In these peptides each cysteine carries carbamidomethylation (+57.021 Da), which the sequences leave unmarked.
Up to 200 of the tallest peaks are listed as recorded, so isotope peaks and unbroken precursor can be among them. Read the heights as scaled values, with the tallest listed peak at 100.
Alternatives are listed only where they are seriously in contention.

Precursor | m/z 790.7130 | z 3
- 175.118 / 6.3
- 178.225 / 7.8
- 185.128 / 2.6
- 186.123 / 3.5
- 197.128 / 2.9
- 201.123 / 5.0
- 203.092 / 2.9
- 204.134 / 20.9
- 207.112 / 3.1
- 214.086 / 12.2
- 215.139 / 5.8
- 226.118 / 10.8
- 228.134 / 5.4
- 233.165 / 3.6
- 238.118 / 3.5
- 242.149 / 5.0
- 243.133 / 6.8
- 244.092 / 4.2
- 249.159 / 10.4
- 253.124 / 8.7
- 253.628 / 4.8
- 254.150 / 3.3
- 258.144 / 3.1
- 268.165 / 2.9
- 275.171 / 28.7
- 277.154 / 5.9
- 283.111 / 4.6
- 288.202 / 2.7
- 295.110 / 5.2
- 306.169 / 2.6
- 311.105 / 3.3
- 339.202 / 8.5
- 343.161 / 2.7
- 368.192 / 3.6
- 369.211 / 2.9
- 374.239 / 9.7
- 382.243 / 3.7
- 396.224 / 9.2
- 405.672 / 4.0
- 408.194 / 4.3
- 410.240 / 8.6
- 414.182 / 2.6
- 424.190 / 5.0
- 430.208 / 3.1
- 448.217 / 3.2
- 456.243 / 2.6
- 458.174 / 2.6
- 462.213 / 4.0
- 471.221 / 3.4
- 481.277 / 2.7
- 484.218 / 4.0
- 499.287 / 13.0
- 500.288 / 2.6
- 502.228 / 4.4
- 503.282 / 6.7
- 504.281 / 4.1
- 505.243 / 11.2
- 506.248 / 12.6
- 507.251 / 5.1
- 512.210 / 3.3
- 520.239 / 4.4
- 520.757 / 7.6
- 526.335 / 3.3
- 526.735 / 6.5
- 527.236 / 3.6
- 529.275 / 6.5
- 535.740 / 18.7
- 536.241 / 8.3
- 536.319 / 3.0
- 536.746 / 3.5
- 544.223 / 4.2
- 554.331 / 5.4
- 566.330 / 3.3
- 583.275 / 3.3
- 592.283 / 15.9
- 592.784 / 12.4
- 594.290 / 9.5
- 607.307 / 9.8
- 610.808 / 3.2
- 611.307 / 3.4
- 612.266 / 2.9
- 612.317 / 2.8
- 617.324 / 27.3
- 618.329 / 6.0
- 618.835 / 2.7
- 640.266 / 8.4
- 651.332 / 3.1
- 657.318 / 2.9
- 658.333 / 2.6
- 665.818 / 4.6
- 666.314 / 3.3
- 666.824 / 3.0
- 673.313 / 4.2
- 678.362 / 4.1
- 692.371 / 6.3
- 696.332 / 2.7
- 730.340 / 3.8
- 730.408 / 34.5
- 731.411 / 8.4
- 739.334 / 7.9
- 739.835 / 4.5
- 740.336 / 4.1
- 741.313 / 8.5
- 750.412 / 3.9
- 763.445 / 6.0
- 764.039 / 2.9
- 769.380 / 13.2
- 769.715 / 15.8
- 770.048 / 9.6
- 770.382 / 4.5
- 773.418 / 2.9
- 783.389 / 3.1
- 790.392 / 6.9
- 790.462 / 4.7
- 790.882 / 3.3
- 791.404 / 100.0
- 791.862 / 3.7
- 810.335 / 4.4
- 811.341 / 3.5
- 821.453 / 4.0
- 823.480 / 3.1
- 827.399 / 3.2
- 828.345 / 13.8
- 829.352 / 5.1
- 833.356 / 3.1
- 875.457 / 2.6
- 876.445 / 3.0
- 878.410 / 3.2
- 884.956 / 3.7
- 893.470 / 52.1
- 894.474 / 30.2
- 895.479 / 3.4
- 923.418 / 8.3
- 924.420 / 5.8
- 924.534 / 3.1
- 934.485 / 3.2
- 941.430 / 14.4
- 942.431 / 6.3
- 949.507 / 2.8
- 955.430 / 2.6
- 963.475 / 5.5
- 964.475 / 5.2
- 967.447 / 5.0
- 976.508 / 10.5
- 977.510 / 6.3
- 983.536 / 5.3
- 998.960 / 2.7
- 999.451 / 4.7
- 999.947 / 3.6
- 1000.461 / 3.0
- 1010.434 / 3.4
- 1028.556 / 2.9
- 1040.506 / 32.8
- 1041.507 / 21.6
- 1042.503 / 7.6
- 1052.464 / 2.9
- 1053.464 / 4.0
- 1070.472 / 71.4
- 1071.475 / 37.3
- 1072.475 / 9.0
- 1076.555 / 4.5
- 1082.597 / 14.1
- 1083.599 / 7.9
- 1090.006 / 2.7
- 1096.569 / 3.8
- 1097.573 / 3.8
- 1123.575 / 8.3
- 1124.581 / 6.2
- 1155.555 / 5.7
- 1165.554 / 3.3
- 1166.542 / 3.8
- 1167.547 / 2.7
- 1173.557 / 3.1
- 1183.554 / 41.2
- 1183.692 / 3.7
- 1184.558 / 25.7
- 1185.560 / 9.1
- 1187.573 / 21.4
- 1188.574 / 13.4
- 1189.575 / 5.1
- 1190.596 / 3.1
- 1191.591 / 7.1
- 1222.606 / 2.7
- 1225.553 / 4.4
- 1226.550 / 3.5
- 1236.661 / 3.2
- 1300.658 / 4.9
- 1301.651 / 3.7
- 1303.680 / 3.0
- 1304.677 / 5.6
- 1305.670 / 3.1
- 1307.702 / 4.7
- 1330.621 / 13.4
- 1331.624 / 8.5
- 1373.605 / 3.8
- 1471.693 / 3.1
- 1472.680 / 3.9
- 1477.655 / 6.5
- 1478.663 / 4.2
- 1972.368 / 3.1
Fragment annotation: 204.13 y2; 275.17 y3; 374.24 y4; 503.28 y5; 617.32 y6; 730.41 y7; 893.47 y8; 1040.51 y9; 520.76 y9^2+; 1187.57 y10; 594.29 y10^2+; 1300.66 y11; 512.21 b5; 640.27 b6; 741.31 b7; 828.35 b8; 941.43 b9; 471.22 b9^2+; 1070.47 b10; 535.74 b10^2+; 1183.55 b11; 592.28 b11^2+; 1330.62 b12; 665.82 b12^2+; 1477.66 b13; 739.33 b13^2+; 186.12 y2-H2O; 258.14 y3-NH3; 875.46 y8-H2O; 876.45 y8-NH3; 976.51 y9-CH4SO; 1123.58 y10-CH4SO; 1236.66 y11-CH4SO; 810.34 b8-H2O; 405.67 b8-H2O^2+; 923.42 b9-H2O; 462.21 b9-H2O^2+; 1052.46 b10-H2O; 526.74 b10-H2O^2+; 1165.55 b11-H2O; 583.28 b11-H2O^2+; 484.22 a5; 1155.56 a11; 769.38 precursor-CH4SO^3+; 1185.56 precursor^2+; 201.12 int. SL; 215.14 int. LE-CO; 228.13 int. LN; 243.13 int. LE; 244.09 int. NE; 249.16 int. YL-CO; 277.15 int. YL; 283.11 int. M(+15.99)Y-CO; 295.11 int. FM(+15.99); 311.11 int. M(+15.99)Y; 343.16 int. NEV; 408.19 int. LFM(+15.99); 424.19 int. M(+15.99)YL; 456.24 int. LNEV; 458.17 int. FM(+15.99)Y; 520.24 int. YLNE; 504.28 y5 iso1; 527.24 b10-H2O^2+ iso1; 536.24 b10^2+ iso1; 536.75 b10^2+ iso2; 592.78 b11^2+ iso1; 618.33 y6 iso1; 731.41 y7 iso1; 739.84 b13^2+ iso1; 740.34 b13^2+ iso2; 769.72 precursor-CH4SO^3+ iso1; 770.05 precursor-CH4SO^3+ iso2; 770.38 precursor-CH4SO^3+ iso3; 811.34 b8-H2O iso1; 829.35 b8 iso1; 894.47 y8 iso1; 895.48 y8 iso2; 924.42 b9-H2O iso1; 942.43 b9 iso1; 977.51 y9-CH4SO iso1; 1041.51 y9 iso1; 1042.50 y9 iso2; 1071.48 b10 iso1; 1072.48 b10 iso2; 1124.58 y10-CH4SO iso1; 1184.56 b11 iso1; 1188.57 y10 iso1; 1189.58 y10 iso2; 1301.65 y11 iso1; 1331.62 b12 iso1; 1478.66 b13 iso1
Best candidate: DGTTHQTSLELFM(+15.99)YLNEVAGK (99%)
Mods: oxidation on M13
Formula: C103H160N26O36S
Bond coverage: 15 of 20
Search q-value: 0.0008
From protein: Argininosuccinate synthase (ASS1, P00966)

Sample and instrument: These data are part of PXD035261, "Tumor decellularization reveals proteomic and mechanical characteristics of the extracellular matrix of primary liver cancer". The sample was taken from Homo sapiens. The study characterizes the extracellular matrix of primary liver cancers (hepatocellular carcinoma and cholangiocarcinoma) by decellularizing tumor and adjacent liver tissue and profiling the matrix proteome, alongside mechanical testing. Tumor and adjacent non-tumor matrix scaffolds from patients were analyzed by label-free proteomics, some with repeat injections. The peptides come from proteins digested with trypsin. Recorded with HCD fragmentation (instrument: Orbitrap Fusion Lumos).